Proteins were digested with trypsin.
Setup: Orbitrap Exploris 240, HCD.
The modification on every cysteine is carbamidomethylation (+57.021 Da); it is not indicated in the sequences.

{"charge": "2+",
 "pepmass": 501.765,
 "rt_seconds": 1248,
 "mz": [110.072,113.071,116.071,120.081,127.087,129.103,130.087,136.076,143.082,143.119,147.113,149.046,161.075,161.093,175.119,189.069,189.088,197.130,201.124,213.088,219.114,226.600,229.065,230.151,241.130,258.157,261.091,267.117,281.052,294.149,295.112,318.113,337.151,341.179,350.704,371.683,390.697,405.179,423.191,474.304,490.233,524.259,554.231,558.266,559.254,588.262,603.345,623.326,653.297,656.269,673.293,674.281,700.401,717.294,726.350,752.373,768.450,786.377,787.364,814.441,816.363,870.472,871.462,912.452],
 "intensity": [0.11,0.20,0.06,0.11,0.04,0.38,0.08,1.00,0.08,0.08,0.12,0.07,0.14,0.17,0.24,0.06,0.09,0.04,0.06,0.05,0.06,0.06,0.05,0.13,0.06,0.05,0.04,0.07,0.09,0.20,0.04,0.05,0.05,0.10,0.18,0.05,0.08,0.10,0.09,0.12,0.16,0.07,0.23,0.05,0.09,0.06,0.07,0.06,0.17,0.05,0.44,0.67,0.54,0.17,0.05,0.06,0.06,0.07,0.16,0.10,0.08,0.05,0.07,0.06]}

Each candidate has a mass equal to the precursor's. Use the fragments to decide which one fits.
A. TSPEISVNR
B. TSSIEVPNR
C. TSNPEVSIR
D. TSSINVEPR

Best fit: C
The counts of b and y ions that match are 3 for A, 3 for B, 7 for C and 3 for D.

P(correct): 99%
Assigned peaks:
mz,ion
175.119,y1
474.304,y4
603.345,y5
700.401,y6
350.704,y6^2
814.441,y7
189.088,b2
161.093,a2